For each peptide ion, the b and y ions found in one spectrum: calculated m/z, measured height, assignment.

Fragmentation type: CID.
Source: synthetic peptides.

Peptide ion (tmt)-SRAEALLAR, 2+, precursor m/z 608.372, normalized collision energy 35
175.119/20.0% [y1]
246.156/5.0% [y2]
317.202/5.0% [b1]
359.240/10.0% [y3]
429.256/15.0% [b6++]
450.275/15.0% [y8++]
472.324/10.0% [y4]
473.303/30.0% [b2]
485.798/25.0% [b7++]
521.316/70.0% [b8++]
543.361/100.0% [y5]
544.340/45.0% [b3]
672.404/10.0% [y6]
673.383/85.0% [b4]
743.441/40.0% [y7]
744.420/20.0% [b5]
857.504/15.0% [b6]
970.588/25.0% [b7]
1041.625/100.0% [b8]

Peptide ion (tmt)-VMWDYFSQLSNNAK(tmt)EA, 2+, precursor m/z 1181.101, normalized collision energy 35
460.279/13.2% [b2]
576.355/11.3% [y3]
602.330/1.9% [y9++]
645.846/1.9% [y10++]
646.358/17.0% [b3]
647.393/11.3% [y4]
719.380/1.9% [y11++]
761.385/81.2% [b4]
858.426/7.6% [y13++]
875.478/17.0% [y6]
924.449/26.4% [b5]
951.465/5.7% [y14++]
962.510/45.3% [y7]
1016.985/7.6% [y15++]
1071.517/71.7% [b6]
1075.594/30.2% [y8]
1136.577/100.0% [b15++]
1158.549/17.0% [b7]
1203.653/11.3% [y9]
1286.608/13.2% [b8]
1290.685/28.3% [y10]
1399.692/22.6% [b9]
1437.754/15.1% [y11]
1486.724/9.4% [b10]
1600.817/50.9% [y12]
1714.810/5.7% [b12]
1715.844/17.0% [y13]
1785.847/5.7% [b13]
1901.923/7.6% [y14]

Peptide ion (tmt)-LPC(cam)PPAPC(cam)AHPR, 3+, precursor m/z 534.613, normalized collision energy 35
175.119/2.0% [y1]
272.172/10.0% [y2]
343.254/6.0% [b1]
369.179/40.0% [y6++]
404.698/1.0% [y7++]
409.231/3.0% [y3]
440.307/1.0% [b2]
453.224/4.0% [y8++]
480.268/6.0% [y4]
501.751/70.0% [y9++]
581.766/1.0% [y10++]
600.338/82.0% [b3]
630.292/5.0% [y11++]
640.298/6.0% [y5]
665.833/23.0% [b10++]
697.390/1.0% [b4]
714.360/3.0% [b11++]
737.351/100.0% [y6]
808.388/7.0% [y7]
865.480/26.0% [b6]
905.441/12.0% [y8]
1002.494/3.0% [y9]
1193.601/1.0% [b9]

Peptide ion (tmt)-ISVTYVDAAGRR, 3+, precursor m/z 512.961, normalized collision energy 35
175.119/17.0% [y1]
230.143/12.0% [y4++]
265.662/100.0% [y5++]
323.175/7.0% [y6++]
331.220/1.0% [y2]
343.254/6.0% [b1]
372.709/9.0% [y7++]
388.242/25.0% [y3]
430.286/6.0% [b2]
454.241/6.0% [y8++]
459.279/14.0% [y4]
504.765/11.0% [y9++]
529.355/12.0% [b3]
530.316/14.0% [y5]
554.299/2.0% [y10++]
597.815/18.0% [y11++]
630.402/37.0% [b4]
645.343/15.0% [y6]
681.883/63.0% [b11++]
744.411/2.0% [y7]
793.466/36.0% [b5]
892.534/5.0% [b6]
1007.561/43.0% [b7]
1008.522/20.0% [y9]
1078.598/1.0% [b8]
1149.635/1.0% [b9]
1206.657/1.0% [b10]